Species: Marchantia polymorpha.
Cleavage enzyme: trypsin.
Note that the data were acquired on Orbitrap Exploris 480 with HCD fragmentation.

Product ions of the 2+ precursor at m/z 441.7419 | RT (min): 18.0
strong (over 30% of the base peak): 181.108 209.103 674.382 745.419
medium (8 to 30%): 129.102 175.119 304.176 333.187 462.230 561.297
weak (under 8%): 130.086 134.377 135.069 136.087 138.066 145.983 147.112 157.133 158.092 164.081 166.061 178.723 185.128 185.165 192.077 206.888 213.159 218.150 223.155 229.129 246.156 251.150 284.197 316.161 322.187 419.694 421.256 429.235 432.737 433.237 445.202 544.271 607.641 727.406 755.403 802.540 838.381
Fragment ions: int. AL-CO 157.133 | y1-NH3 158.092 | y1 175.119 | a2 181.108 | int. AL 185.128 | int. LV-CO 185.165 | b2 209.103 | int. LV 213.159 | y2-NH3 229.129 | y2 246.156 | int. ALV 284.197 | b3-H2O 304.176 | y3-NH3 316.161 | b3 322.187 | y3 333.187 | b4 421.256 | int. LVES 429.235 | parent-H2O++ 432.737 | parent-H2O++ M+1 433.237 | y4-NH3 445.202 | y4 462.230 | y5-NH3 544.271 | y5 561.297 | y6 674.382 | y7-H2O 727.406 | y7 745.419
Proposed sequence: HALVESAR (confidence 99%)
Formula: C37H63N13O12
Error: -3.0 ppm
Intensity explained: 87%
Backbone bonds with an ion: 7 of 7
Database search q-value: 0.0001
Measured neutral mass: 881.469 Da